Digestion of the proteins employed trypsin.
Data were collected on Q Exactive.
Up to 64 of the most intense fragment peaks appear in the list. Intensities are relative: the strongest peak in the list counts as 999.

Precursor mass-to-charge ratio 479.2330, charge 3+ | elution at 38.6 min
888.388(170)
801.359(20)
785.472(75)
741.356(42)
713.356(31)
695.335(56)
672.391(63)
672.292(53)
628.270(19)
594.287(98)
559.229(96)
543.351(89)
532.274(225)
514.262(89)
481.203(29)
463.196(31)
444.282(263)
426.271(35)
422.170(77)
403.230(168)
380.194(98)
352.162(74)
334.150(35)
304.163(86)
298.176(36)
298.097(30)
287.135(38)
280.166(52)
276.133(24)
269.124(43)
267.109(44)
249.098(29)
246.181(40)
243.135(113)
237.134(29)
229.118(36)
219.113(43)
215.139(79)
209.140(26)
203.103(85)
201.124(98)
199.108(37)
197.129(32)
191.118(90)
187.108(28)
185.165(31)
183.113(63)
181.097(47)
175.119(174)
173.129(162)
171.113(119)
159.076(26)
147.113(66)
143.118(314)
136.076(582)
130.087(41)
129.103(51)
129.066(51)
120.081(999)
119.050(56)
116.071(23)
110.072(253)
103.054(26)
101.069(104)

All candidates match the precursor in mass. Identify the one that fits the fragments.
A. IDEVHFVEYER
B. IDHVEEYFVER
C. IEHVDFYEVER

C.

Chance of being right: 99%
Labelled peaks: 120.081 imm. F, 136.076 imm. Y, 110.072 imm. H, 532.274 y4, 175.119 y1, 403.230 y3, 243.135 b2, 201.124 internal EV-CO, 380.194 b3, 594.287 b5, 514.262 y4-H2O, 304.163 y2, 215.139 a2, 352.162 internal HVD, 695.335 y5, 267.109 internal EH, 741.356 b6, 287.135 y2-NH3, 229.118 internal EV, 237.134 internal HV, 481.203 internal EHVD, 249.098 internal EH-H2O, 209.140 internal HV-CO
Likely co-fragmented peptide: GAFASLSELHC(cam)DK, charge 3, m/z 478.90; its peaks: 129.066 b2, 147.113 y1, 276.133 b3, 422.170 y3, 559.229 y4, 801.359 y6, 888.388 y7